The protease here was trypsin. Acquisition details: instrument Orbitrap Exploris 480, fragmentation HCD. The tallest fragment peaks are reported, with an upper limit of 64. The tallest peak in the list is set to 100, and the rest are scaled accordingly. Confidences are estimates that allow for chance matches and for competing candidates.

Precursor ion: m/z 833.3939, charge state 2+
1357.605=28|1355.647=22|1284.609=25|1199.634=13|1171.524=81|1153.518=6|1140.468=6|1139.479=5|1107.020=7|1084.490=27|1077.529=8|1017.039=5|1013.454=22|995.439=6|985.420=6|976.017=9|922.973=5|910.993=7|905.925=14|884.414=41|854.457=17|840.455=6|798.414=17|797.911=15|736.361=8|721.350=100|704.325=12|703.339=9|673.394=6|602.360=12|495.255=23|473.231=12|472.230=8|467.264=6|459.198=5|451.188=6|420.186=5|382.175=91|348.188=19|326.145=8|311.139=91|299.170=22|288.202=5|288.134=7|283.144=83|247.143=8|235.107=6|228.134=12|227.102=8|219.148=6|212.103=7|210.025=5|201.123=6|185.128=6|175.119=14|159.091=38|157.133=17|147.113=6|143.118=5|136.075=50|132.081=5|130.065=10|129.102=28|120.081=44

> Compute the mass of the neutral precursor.
That works out to 1664.773 Da: (m/z − 1.00728) × 2.

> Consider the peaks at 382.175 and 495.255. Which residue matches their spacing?
Between the peaks lies a gap of 113.080, matching leucine or isoleucine (L/I), for which the residue mass is 113.084.

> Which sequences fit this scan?
FYAISAEYPEFSNK
Certainty: near certain

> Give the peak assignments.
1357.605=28 [none]|1355.647=22 [y12]|1284.609=25 [y11]|1199.634=13 [none]|1171.524=81 [b10]|1153.518=6 [b10-H2O]|1140.468=6 [none]|1139.479=5 [none]|1107.020=7 [none]|1084.490=27 [y9]|1077.529=8 [none]|1017.039=5 [none]|1013.454=22 [y8]|995.439=6 [y8-H2O]|985.420=6 [none]|976.017=9 [none]|922.973=5 [none]|910.993=7 [none]|905.925=14 [none]|884.414=41 [y7]|854.457=17 [none]|840.455=6 [none]|798.414=17 [none]|797.911=15 [none]|736.361=8 [none]|721.350=100 [y6]|704.325=12 [y6-NH3]|703.339=9 [y6-H2O]|673.394=6 [none]|602.360=12 [none]|495.255=23 [b4]|473.231=12 [none]|472.230=8 [none]|467.264=6 [a4]|459.198=5 [none]|451.188=6 [none]|420.186=5 [none]|382.175=91 [b3]|348.188=19 [y3]|326.145=8 [none]|311.139=91 [b2]|299.170=22 [none]|288.202=5 [none]|288.134=7 [none]|283.144=83 [a2]|247.143=8 [none]|235.107=6 [int. YA]|228.134=12 [none]|227.102=8 [int. PE]|219.148=6 [none]|212.103=7 [none]|210.025=5 [none]|201.123=6 [int. IS]|185.128=6 [int. AI]|175.119=14 [none]|159.091=38 [none]|157.133=17 [int. AI-CO]|147.113=6 [y1]|143.118=5 [none]|136.075=50 [imm. Y]|132.081=5 [none]|130.065=10 [none]|129.102=28 [y1-H2O]|120.081=44 [imm. F]

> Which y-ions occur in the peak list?
y1, y3, y6, y7, y8, y9, y11 and y12.

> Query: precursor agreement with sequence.
We calculate m/z 833.3934, so the error is +0.6 ppm.